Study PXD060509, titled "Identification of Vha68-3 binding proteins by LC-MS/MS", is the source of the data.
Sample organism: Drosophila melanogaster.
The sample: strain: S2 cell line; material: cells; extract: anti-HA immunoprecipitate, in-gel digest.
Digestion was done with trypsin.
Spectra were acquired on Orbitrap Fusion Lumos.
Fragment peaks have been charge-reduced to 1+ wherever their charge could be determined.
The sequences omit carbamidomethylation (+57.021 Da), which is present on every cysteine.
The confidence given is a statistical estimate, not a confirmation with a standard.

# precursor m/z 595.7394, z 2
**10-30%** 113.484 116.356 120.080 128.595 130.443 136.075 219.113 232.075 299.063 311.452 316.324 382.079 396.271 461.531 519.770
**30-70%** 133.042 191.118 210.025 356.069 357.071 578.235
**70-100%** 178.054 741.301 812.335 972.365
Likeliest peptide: AFCAYCQDR (99%)
Formula: C49H71N15O16S2
Calculated mass: 1189.4645 Da
Precursor mass error: -0.2 ppm
Share of listed intensity explained: 51%
Bond coverage: 4 of 8
Protein: Atypical protein kinase C (aPKC, A1Z9X0)
Residues: 157-165
Organism: Drosophila melanogaster
Neutral mass: 1189.464 Da
Matched peaks: {"y4": 578.235, "y5 +Y": 741.301, "y6 +A": 812.335, "y7 +C": 972.365, "b2 +AF": 219.113, "a2": 191.118, "CA internal": 232.075, "immonium F": 120.080, "immonium C(cam)": 133.042, "immonium Y": 136.075}